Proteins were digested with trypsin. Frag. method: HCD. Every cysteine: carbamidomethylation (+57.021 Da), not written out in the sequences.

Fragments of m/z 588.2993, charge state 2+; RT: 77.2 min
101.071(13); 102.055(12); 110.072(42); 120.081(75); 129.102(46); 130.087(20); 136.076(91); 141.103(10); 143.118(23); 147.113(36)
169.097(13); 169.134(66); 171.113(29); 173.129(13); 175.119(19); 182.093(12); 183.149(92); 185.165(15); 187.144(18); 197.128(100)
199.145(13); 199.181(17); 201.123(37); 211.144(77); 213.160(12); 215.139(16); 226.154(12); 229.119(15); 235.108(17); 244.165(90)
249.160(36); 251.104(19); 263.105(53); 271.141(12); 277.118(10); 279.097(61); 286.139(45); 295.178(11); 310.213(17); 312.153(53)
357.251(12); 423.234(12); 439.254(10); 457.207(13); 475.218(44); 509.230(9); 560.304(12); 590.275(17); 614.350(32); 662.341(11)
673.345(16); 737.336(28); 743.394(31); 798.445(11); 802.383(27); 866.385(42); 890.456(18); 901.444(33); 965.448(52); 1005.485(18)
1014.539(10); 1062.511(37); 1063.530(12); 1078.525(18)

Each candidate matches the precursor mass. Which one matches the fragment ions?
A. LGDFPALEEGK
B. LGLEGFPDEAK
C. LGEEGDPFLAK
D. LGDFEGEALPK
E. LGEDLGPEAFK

Candidate D. b and y ions with a match: 7 for A, 4 for B, 4 for C, 10 for D and 4 for E.

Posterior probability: 0.99
Peak assignments:
ion	m/z
y1	147.113
y2	244.165
y3	357.251
y6	614.350
y7	743.394
y8	890.456
y9	1005.485
y10	1062.511
b2	171.113
b3	286.139
y1-H2O	129.102
y1-NH3	130.087
y2-H2O	226.154
a2	143.118
imm(E)	102.055
imm(F)	120.081